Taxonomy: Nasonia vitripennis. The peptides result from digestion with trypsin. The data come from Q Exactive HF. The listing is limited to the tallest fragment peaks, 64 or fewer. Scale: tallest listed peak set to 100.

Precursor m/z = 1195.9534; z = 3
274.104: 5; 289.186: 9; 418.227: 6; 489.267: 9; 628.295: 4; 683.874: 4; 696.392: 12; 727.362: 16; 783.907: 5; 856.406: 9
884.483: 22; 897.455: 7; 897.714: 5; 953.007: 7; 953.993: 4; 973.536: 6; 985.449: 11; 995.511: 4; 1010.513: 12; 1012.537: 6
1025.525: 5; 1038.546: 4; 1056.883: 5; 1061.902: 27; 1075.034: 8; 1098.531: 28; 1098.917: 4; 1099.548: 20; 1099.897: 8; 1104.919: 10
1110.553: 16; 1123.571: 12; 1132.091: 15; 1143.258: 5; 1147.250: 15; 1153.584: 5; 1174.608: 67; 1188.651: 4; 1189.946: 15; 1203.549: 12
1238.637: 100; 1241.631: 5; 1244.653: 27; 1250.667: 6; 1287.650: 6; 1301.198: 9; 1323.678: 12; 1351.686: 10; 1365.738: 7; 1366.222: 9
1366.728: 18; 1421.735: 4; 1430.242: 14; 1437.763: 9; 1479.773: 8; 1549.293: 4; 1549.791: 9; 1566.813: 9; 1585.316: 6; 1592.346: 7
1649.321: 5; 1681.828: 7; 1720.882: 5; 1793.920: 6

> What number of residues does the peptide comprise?
A total of 33 residues.

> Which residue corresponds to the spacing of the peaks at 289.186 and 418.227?
The gap amounts to 129.041; the matching residue is glutamate (E) at residue mass 129.043.

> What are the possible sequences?
SADEPKVEELPKPQEVKDEAKPEQPANIAEAAK, 0.99

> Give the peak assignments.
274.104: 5 b3; 289.186: 9 y3; 418.227: 6 y4; 489.267: 9 y5; 628.295: 4 b6; 683.874: 4 y13++; 696.392: 12 internal-PKVEEL; 727.362: 16 b7; 783.907: 5 y15++; 856.406: 9 b8
884.483: 22 y9; 897.455: 7 ?; 897.714: 5 ?; 953.007: 7 b17++; 953.993: 4 ?; 973.536: 6 ?; 985.449: 11 b9; 995.511: 4 y10-NH3; 1010.513: 12 b18++; 1012.537: 6 y10
1025.525: 5 ?; 1038.546: 4 ?; 1056.883: 5 ?; 1061.902: 27 ?; 1075.034: 8 b19++; 1098.531: 28 b10; 1098.917: 4 ?; 1099.548: 20 ?; 1099.897: 8 ?; 1104.919: 10 y30+++
1110.553: 16 b20++; 1123.571: 12 y11-H2O; 1132.091: 15 y21++; 1143.258: 5 y31+++; 1147.250: 15 ?; 1153.584: 5 ?; 1174.608: 67 b21++; 1188.651: 4 ?; 1189.946: 15 p-H2O+++; 1203.549: 12 ?
1238.637: 100 y12; 1241.631: 5 ?; 1244.653: 27 y23++; 1250.667: 6 ?; 1287.650: 6 b23++; 1301.198: 9 y24++; 1323.678: 12 b12; 1351.686: 10 b24++; 1365.738: 7 y25++; 1366.222: 9 ?
1366.728: 18 y13; 1421.735: 4 y26-NH3++; 1430.242: 14 y26++; 1437.763: 9 y14; 1479.773: 8 y27++; 1549.293: 4 b28++; 1549.791: 9 y15-NH3; 1566.813: 9 y15; 1585.316: 6 ?; 1592.346: 7 y29++
1649.321: 5 b30++; 1681.828: 7 y16; 1720.882: 5 ?; 1793.920: 6 ?